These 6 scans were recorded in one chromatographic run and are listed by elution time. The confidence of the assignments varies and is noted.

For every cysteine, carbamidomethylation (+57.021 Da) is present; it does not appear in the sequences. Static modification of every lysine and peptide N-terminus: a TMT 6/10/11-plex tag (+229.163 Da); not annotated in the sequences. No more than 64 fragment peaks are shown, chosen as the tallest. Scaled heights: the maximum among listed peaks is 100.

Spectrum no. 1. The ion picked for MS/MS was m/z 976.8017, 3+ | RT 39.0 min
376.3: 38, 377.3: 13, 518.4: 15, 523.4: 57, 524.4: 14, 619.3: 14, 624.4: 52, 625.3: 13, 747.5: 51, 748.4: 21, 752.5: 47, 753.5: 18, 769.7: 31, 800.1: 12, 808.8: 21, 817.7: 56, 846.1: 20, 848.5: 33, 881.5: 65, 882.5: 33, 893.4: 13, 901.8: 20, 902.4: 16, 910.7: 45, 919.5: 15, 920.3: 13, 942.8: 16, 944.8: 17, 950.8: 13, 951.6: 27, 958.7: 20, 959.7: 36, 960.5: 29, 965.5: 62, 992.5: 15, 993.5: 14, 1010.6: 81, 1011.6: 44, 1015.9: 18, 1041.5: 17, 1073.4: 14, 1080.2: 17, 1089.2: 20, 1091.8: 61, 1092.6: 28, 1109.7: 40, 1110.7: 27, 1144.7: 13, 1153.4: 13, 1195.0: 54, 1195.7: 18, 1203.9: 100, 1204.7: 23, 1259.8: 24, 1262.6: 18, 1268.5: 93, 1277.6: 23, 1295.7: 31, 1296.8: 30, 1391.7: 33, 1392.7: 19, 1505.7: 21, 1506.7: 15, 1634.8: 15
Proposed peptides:
1. NSSTQTQN(deam)GNENQGEVEEQTFK | leaning
2. NSSTQTQNGN(deam)ENQGEVEEQTFK | doubtful
3. NSSTQTQ(deam)NGNENQGEVEEQTFK | doubtful
Peak annotations (best match): y1 = 376.3; y1 isotope = 377.3; b3 = 518.4; y2 = 523.4; y2 isotope = 524.4; b4 = 619.3; y3 = 624.4; y3 isotope = 625.3; b5 = 747.5; b5 isotope = 748.4; y4 = 752.5; y11++ = 769.7; b13++ = 817.7; b14++ = 846.1; b6 = 848.5; y5 = 881.5; y5 isotope = 882.5; b15++ = 910.7; y14++ = 919.5; y6-H2O = 992.5; y6 = 1010.6; y6 isotope = 1011.6; b18-H2O++ = 1080.2; b18++ = 1089.2; y17++ = 1091.8; y7 = 1109.7; y7 isotope = 1110.7; b19++ = 1153.4; b20++ = 1203.9; b10 = 1262.6; y9 = 1295.7; y9 isotope = 1296.8; b11 = 1391.7; b11 isotope = 1392.7; b12 = 1505.7; b12 isotope = 1506.7

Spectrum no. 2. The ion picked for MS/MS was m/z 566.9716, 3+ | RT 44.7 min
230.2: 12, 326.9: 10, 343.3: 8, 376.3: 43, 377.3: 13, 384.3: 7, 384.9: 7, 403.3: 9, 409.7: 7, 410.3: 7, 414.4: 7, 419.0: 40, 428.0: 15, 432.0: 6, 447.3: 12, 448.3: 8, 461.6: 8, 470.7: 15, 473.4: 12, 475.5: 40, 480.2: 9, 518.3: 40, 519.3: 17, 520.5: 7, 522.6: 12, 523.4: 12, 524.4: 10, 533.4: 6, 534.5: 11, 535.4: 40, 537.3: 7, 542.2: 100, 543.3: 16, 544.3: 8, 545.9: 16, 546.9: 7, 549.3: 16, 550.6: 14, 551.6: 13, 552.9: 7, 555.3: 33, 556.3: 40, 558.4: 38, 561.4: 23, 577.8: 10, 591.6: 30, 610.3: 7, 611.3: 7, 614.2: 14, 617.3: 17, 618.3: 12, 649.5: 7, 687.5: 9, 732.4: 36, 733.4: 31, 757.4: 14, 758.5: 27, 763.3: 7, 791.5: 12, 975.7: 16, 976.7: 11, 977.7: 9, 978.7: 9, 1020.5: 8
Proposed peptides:
1. LHSISSIDVN(deam)GGNR | fairly confident
Modifications: deamidation on N10 | Error: +1.8 ppm | Intensity explained: 34%
Peak annotations: b1 = 343.3; b5++ = 384.3; y4 = 403.3; y8-H2O++ = 414.4; b6++ = 428.0; b7-H2O++ = 475.5; b2 = 480.2; y5 = 518.3; y5 isotope = 519.3; b8++ = 542.2; b3-H2O = 549.3; b9++ = 591.6; y12++ = 610.3; y6 = 617.3; y7 = 732.4; b13++ = 763.3

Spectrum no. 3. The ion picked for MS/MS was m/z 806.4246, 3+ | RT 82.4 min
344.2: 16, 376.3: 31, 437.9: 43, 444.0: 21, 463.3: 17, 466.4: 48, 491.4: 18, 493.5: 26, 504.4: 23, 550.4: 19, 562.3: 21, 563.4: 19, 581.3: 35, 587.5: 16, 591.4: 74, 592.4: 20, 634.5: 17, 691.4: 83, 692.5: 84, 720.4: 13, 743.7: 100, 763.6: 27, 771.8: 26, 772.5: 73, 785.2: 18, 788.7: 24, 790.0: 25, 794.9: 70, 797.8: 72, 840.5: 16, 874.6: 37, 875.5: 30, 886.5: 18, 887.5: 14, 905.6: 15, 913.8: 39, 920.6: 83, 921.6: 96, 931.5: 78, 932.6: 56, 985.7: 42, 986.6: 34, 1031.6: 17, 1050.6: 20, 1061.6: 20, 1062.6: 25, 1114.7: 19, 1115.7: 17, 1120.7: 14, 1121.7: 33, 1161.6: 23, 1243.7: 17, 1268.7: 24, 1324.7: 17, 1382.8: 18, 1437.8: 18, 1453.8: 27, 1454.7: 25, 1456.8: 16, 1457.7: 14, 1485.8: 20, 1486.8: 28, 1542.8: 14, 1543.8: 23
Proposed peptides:
1. VIAGMNAVEENQGPGESQK at M+1 | confident
Modifications: only the fixed ones | Intensity explained: 38%
Peak annotations: y1 = 376.3; y6++ = 437.9; b7++ = 444.0; y7++ = 466.4; y2 = 504.4; y9++ = 587.5; y3 = 591.4; y3 isotope = 592.4; y4 = 720.4; b12++ = 743.7; b13++ = 771.8; y6 = 874.6; b7 = 886.5; b16++ = 913.8; y7 = 931.5; y7 isotope = 932.6; b8 = 985.7; b8 isotope = 986.6; b9 = 1114.7; b10 = 1243.7; b12 = 1485.8; b13 = 1542.8

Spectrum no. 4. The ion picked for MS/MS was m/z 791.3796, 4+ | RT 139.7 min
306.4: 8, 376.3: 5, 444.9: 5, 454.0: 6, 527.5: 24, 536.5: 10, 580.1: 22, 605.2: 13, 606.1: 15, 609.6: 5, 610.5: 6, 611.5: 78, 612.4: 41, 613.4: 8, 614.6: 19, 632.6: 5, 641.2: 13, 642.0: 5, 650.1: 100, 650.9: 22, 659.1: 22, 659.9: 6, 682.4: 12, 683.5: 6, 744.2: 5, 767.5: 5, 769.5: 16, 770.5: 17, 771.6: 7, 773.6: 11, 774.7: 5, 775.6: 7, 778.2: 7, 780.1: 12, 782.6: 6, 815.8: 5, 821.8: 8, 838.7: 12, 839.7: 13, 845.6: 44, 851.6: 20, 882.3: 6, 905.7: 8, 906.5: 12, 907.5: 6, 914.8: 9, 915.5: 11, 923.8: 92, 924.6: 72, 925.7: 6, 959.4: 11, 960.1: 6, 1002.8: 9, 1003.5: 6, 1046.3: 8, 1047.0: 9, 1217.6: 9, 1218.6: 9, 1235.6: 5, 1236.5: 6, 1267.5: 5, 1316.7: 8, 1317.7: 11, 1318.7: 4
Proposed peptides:
1. DNFGSSSFSSAPYVSNDGLGSSSAPPLER at M+1 | fairly confident
Modifications: only the fixed ones | Intensity explained: 34%
Peak annotations: y5++ = 306.4; b8++ = 536.5; y5 = 611.5; y5 isotope = 612.4; y6 = 682.4; y6 isotope = 683.5; y15++ = 744.2; y7 = 769.5; b14++ = 838.7; b7-H2O = 906.5; y18++ = 923.8; y19++ = 959.4; y20++ = 1002.8; y21++ = 1046.3; a10 = 1217.6; b11 = 1316.7

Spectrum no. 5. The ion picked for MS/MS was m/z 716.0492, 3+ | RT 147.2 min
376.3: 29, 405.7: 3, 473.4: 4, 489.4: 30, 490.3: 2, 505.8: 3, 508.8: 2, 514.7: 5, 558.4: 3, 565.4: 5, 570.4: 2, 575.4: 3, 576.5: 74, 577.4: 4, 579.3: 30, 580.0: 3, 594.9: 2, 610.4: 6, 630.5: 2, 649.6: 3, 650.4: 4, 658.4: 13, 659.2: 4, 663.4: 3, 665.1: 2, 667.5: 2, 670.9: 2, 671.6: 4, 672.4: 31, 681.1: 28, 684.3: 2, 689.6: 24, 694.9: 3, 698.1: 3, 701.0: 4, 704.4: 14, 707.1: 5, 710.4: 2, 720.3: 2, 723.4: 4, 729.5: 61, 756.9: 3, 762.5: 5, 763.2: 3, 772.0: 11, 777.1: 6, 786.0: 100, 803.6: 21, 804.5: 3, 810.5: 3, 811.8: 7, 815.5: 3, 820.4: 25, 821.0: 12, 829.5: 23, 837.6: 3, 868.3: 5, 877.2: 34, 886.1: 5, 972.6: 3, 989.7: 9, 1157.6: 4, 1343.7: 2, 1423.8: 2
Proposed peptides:
1. QDHLSW(diox)EWNLSIK | fairly confident
Modifications: dioxidation on W6 | Error: -0.1 ppm | Intensity explained: 75%
Peak annotations: y1 = 376.3; b2 = 473.4; y2 = 489.4; y2 isotope = 490.3; b6-H2O++ = 505.8; b6++ = 514.7; y3 = 576.5; y3 isotope = 577.4; b7++ = 579.3; b3 = 610.4; b8-H2O++ = 663.4; y4-H2O = 671.6; b8++ = 672.4; y4 = 689.6; b4 = 723.4; b9++ = 729.5; b10++ = 786.0; y5 = 803.6; y5 isotope = 804.5; b5 = 810.5; b11-H2O++ = 820.4; b11++ = 829.5; y11++ = 837.6; b12-H2O++ = 877.2; y6 = 989.7; b7 = 1157.6; b8 = 1343.7; y9 = 1423.8

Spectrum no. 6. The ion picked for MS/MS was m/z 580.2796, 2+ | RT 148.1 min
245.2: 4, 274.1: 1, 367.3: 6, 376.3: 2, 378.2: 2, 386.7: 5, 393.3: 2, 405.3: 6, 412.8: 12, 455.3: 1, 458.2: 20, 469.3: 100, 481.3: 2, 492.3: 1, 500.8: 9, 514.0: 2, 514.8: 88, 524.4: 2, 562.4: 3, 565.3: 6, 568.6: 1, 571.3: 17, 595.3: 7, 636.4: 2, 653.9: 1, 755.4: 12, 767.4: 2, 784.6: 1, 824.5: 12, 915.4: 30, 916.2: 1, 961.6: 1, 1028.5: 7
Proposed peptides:
1. YMACCLL | confident
Modifications: only the fixed ones | Error: +0.7 ppm | Intensity explained: 26% | Cleavage: one end was not made by the enzyme
Peak annotations: y2 = 245.2; b1 = 393.3; y3 = 405.3; b2 = 524.4; y4 = 565.3; parent-H2O++ = 571.3; b3 = 595.3; y5 = 636.4; b4 = 755.4; b5 = 915.4; b5 isotope = 916.2; b6 = 1028.5

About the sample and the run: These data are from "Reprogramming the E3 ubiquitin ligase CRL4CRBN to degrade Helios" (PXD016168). Organism of origin: Homo sapiens. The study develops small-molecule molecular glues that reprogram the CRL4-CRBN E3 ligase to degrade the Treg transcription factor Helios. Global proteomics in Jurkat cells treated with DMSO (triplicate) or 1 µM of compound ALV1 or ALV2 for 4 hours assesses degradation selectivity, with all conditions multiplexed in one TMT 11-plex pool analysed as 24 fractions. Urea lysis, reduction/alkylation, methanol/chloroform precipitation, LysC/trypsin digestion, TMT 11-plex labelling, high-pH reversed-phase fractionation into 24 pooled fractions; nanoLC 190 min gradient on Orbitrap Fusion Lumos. The sample: run type: fraction series; strain: Jurkat; material: cells; health: T-cell acute lymphoblastic leukemia cell line; time: 4 hours; tmt channels: vehicle (DMSO) x3, ALV1 1 µM, ALV2 1 µM; fraction: 11. Protease for the digest: trypsin. How were the spectra acquired? On Orbitrap Fusion Lumos, using CID. Low-resolution MS/MS; allow 0.5 m/z on fragment masses.